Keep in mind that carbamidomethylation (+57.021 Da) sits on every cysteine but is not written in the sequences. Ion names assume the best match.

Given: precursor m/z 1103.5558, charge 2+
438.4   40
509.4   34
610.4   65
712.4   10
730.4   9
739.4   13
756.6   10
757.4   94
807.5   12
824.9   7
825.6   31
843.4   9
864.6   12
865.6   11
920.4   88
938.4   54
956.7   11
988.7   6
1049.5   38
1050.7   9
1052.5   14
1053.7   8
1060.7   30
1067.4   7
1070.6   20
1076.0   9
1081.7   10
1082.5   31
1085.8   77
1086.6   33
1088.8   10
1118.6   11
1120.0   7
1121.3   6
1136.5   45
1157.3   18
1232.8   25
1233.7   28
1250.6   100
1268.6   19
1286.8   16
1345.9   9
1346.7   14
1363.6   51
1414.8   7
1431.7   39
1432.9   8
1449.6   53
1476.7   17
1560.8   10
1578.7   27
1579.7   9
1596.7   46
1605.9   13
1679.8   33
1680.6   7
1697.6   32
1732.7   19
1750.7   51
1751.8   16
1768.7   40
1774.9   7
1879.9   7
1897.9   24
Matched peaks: 438.4 = y(3) | 509.4 = y(4) | 610.4 = y(5) | 712.4 = b(6)-H2O | 730.4 = b(6) | 757.4 = y(6) | 825.6 = b(7)-H2O | 843.4 = b(7) | 920.4 = y(7) | 938.4 = b(8)-H2O | 956.7 = b(8) | 1049.5 = y(8) | 1052.5 = b(9)-H2O | 1053.7 = b(9)-H2O iso1 | 1070.6 = b(9) | 1118.6 = y(9)-H2O | 1136.5 = y(9) | 1250.6 = y(10) | 1268.6 = b(11)-H2O | 1286.8 = b(11) | 1346.7 = y(11)-NH3 | 1363.6 = y(11) | 1431.7 = b(12)-H2O | 1449.6 = b(12) | 1476.7 = y(12) | 1578.7 = b(13)-H2O | 1579.7 = b(13)-H2O iso1 | 1596.7 = b(13) | 1605.9 = y(13) | 1679.8 = b(14)-H2O | 1680.6 = b(14)-H2O iso1 | 1697.6 = b(14) | 1768.7 = b(15) | 1774.9 = y(14)-NH3 | 1879.9 = b(16)-H2O | 1897.9 = b(16)
Top hit: TVTIWEIINSEYFTAEQR[Label:13C(6)] (very high)
PTMs: a heavy SILAC label on R18 | Error: -3.6 ppm | Bond coverage: 12 of 17 | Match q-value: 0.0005

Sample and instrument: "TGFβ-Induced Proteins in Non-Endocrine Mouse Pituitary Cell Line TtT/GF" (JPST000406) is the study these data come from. The sample originates from Mus musculus. The study asks which proteins are induced by TGFβ in the mouse pituitary cell line TtT/GF, which has folliculostellate and pericyte-like properties. SILAC was used: vehicle-treated cells in light medium were mixed with heavy-labelled cells treated with TGFβ or with the TGFβ receptor I inhibitor SB431542, in three experiments, with fractionated samples measured twice. Sample conditions: strain: TtT/GF; material: cultured cells; silac mix: vehicle (light) and TGFβ (heavy); fraction: fraction 3. Protease used: trypsin. The peptides were measured on LTQ Orbitrap. MS2 resolution: low (0.5 m/z tolerance).